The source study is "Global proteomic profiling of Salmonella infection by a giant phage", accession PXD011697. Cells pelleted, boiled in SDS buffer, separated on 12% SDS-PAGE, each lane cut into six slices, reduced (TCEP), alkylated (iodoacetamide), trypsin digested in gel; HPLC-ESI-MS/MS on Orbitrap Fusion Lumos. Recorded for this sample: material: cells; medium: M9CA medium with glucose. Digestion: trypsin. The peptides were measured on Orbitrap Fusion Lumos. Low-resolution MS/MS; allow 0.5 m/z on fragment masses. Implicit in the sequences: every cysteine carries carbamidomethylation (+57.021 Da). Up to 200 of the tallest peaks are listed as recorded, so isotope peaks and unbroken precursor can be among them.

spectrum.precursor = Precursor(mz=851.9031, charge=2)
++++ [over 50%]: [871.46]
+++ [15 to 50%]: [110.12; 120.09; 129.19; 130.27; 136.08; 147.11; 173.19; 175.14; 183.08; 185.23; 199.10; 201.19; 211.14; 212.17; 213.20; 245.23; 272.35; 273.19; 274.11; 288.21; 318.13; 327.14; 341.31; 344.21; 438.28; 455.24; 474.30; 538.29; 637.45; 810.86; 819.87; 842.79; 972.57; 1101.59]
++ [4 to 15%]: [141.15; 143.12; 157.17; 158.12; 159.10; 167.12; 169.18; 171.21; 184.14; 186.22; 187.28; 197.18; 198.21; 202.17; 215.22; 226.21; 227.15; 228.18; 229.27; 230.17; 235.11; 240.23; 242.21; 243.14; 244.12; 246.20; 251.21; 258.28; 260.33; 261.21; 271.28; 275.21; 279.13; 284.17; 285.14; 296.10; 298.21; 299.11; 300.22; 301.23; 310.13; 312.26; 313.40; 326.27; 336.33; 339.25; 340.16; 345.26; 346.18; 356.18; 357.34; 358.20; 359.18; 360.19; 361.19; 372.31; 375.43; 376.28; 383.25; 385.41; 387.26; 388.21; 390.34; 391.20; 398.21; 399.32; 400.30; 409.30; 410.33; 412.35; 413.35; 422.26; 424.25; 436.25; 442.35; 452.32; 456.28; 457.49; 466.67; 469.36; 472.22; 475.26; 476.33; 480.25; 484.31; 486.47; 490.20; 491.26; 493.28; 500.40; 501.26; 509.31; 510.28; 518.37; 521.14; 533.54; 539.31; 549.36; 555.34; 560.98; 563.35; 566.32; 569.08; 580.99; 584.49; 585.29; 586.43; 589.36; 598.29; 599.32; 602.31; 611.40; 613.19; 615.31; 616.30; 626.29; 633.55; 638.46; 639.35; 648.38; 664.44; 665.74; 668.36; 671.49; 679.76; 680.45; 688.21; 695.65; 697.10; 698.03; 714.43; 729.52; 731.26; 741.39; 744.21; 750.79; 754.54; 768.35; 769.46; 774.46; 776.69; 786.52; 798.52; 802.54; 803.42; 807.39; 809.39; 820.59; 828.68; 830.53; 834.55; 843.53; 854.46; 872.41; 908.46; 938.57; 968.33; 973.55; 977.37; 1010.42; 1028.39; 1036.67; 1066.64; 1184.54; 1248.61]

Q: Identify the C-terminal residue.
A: The residue is arginine (R).

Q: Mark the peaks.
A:
mz,ion
871.46,y7+
175.14,y1+
327.14,b3+
972.57,y8+
474.30,y4+
212.17,b2+
637.45,y5+
288.21,y2+
1101.59,y9+
136.08,immonium Y
455.24,b4+
110.12,immonium H
872.41,y7+ 13C
157.17,y1-H2O+
310.13,b3-NH3+
387.26,y3+
774.46,y6+
602.31,b5+
731.26,b6+
475.26,y4+ 13C
638.46,y5+ 13C
1248.61,y10+
973.55,y8+ 13C

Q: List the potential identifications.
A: PNDQM(ox)ETPHYSVLR - 90%